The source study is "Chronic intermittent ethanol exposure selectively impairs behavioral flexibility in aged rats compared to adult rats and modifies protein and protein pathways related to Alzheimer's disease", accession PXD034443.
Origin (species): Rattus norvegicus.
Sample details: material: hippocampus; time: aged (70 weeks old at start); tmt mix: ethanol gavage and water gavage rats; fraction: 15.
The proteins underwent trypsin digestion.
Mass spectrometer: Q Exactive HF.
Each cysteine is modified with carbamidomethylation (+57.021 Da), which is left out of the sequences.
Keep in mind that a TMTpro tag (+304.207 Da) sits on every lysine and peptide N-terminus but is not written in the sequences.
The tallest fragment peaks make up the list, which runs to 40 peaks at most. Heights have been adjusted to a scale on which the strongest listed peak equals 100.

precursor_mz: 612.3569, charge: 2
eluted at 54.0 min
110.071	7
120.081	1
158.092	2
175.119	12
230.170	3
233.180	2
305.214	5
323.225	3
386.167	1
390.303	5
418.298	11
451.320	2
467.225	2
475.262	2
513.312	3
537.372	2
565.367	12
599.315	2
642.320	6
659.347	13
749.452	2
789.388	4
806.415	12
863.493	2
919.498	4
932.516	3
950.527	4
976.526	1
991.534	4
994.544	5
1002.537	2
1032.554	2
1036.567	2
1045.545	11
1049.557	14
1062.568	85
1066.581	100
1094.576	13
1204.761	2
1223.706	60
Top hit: LFPSGGSVR
Est. probability: 0.99
Runners-up: none found
Mods: only the fixed ones; Formula: C49[13C]7H91N13[15N]2O15; Calculated mass: 1222.6995 Da; Precursor mass error: -0.2 ppm; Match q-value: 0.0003; Taxon: Rattus norvegicus; Observed mass: 1222.699 Da; Order not shown by the fragments: P3-S4
Assigned peaks: imm(F) = 120.081, y1-NH3 = 158.092, y1 = 175.119, cleaved tag = 305.214, int. PSGGS = 386.167, a1 = 390.303, b1 = 418.298, y5 = 475.262, a2 = 537.372, b2 = 565.367, y7-NH3 = 642.320, y7 = 659.347, b4 = 749.452, y8-NH3 = 789.388, y8 = 806.415, b6 = 863.493, b7-H2O = 932.516, b7 = 950.527, precursor = 1223.706